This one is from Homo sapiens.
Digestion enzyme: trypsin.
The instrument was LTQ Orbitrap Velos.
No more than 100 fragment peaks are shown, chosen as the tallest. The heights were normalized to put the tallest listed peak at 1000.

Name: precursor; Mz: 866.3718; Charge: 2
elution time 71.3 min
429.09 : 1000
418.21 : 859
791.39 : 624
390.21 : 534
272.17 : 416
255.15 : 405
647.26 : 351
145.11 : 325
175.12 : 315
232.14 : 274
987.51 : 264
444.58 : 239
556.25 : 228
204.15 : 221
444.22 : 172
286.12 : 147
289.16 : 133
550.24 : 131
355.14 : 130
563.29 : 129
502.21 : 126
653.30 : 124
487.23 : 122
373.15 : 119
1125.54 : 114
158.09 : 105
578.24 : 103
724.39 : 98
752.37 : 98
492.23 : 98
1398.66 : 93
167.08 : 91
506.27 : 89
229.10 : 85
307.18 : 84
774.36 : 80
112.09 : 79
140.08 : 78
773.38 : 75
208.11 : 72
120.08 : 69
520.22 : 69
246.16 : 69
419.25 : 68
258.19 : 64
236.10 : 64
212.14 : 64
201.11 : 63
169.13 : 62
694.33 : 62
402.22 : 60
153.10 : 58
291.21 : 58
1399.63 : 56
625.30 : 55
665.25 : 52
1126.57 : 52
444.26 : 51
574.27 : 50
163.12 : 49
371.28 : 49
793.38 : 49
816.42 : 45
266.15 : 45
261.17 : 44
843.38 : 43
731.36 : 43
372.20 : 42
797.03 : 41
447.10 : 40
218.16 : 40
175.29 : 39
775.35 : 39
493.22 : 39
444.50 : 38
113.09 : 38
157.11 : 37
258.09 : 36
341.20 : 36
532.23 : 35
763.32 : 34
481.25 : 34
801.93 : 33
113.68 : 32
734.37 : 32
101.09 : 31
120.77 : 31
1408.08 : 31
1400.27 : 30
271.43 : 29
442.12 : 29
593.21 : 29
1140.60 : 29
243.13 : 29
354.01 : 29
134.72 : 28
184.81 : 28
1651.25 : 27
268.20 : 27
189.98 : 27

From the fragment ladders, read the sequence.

Charge 2+ and m/z 866.3718 put the neutral mass of the precursor at 1730.729 Da.

For the y series, read from the C-terminus and start from water plus a proton (19.018):
y1 175.12: +156.10 = R
y2 272.17: +97.05 = P
y4 506.27: +234.10 = a gap that may be A + Y, or F + S, or H + P (this step gives no order)
y5 563.29: +57.02 = G
y6 694.33: +131.04 = M
y7 791.39: +97.06 = P
y9 987.51: +196.12 = a gap that may be P + V (this step gives no order)
Interval from the last y ion to the full peptide (MH+): 744.23 = a stretch that the mass alone does not identify

b-ion series, N-terminus onward, starting at 1.007 (a proton):
b1 232.14: +231.13 = S with the terminal +144.10
b2 289.16: +57.02 = G
b3 418.21: +129.05 = E
b4 578.24: +160.03 = C(+57.02)

Joining the ladders at b 578.24 and y 987.51: 166.99 = S(+79.97)

Sequence with mass gaps: (+144.10)-SGEC(+57.02)S(+79.97)[196.12]PMG[234.10]PR.

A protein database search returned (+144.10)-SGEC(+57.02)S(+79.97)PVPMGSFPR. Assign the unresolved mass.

196.12 Da is PV, whose residues add up to 196.121.
234.10 Da is SF, whose residues add up to 234.100.
Its calculated mass is 1730.728 Da, and the precursor gives 1730.729.

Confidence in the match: 0.99
Identified fragments:
175.12 y1 +R
272.17 y2 +P
506.27 y4 +SF
563.29 y5 +G
694.33 y6 +M
791.39 y7 +P
987.51 y9 +PV
232.14 b1 +(+144.10)-S
289.16 b2 +G
418.21 b3 +E
578.24 b4 +C(+57.02)
157.11 y1-H2O
158.09 y1-NH3
255.15 y2-NH3
773.38 y7-H2O
774.36 y7-NH3
647.26 b5-H3PO4
843.38 b7-H3PO4
204.15 a1
261.17 a2
390.21 a3
550.24 a4
201.11 int(PM-CO)
229.10 int(PM)
286.12 int(PMG)
373.15 int(PMGS)
520.22 int(PMGSF)
112.09 imm R-NH3
120.08 imm F
145.11 tag ion